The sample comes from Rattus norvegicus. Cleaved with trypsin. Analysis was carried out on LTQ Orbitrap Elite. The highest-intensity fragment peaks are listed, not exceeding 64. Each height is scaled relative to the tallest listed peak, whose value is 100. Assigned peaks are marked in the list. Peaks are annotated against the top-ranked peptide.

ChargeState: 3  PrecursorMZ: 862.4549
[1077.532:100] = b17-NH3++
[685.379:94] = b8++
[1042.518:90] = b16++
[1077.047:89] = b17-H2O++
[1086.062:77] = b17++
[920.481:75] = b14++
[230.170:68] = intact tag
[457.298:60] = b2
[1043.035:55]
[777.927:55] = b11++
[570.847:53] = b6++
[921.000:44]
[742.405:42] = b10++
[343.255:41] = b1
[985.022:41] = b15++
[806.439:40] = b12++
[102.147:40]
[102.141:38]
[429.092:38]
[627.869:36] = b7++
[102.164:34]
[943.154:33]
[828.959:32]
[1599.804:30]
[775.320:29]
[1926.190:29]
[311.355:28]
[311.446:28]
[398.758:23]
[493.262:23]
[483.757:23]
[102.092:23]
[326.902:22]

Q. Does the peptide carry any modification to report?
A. Yes, it carries a TMT 6/10/11-plex tag on the N-terminus and a TMT 6/10/11-plex tag on K5.

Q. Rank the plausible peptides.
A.
  (tmt)-LNPNK(tmt)DNDGGAGDLEDSLVAL (prob. 99%)

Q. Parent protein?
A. Protein phosphatase 1B (Ppm1b, P35815), residues 370 to 390.